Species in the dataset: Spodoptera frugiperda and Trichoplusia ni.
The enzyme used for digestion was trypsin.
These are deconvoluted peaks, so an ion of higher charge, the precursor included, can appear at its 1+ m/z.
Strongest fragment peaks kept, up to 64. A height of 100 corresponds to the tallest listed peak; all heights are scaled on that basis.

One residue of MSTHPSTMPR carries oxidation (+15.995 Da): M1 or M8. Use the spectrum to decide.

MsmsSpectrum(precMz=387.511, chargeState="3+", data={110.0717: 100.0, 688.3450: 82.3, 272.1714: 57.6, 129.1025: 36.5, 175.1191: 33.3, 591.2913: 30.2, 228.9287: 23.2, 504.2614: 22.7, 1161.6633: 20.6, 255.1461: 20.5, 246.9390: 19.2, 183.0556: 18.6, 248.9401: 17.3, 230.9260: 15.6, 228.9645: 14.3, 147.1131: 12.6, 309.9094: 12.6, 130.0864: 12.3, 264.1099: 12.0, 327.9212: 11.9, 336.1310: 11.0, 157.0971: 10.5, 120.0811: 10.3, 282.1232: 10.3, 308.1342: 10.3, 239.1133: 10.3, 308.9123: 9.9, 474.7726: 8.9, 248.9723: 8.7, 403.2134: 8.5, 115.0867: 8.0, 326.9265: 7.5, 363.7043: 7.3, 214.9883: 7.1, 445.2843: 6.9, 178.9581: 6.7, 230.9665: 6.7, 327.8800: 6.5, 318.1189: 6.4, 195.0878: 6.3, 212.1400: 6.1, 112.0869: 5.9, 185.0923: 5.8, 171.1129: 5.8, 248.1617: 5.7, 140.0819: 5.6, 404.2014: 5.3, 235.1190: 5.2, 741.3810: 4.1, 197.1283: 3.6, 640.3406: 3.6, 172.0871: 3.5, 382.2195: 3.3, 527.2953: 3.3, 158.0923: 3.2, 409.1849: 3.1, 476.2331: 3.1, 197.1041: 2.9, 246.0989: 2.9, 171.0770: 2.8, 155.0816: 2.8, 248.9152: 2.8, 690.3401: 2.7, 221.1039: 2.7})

The modification resides on M1; written in full, M(ox)STHPSTMPR. A modification at M1 accounts for y4 at 504.2614, y5 at 591.2913 and y6 at 688.3450, whereas one at M8 does not.

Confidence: 99%
Interpreted peaks: 110.0717 = imm. H | 112.0869 = imm. R-NH3 | 157.0971 = internal PS-CO | 158.0923 = y1-NH3 | 171.0770 = b2-CH4SO | 175.1191 = y1 | 185.0923 = internal PS | 221.1039 = internal TH-H2O | 235.1190 = internal HP | 239.1133 = internal TH | 255.1461 = y2-NH3 | 272.1714 = y2 | 403.2134 = y3 | 404.2014 = y7-H2O^2+ | 409.1849 = b4-CH4SO | 504.2614 = y4 | 591.2913 = y5 | 688.3450 = y6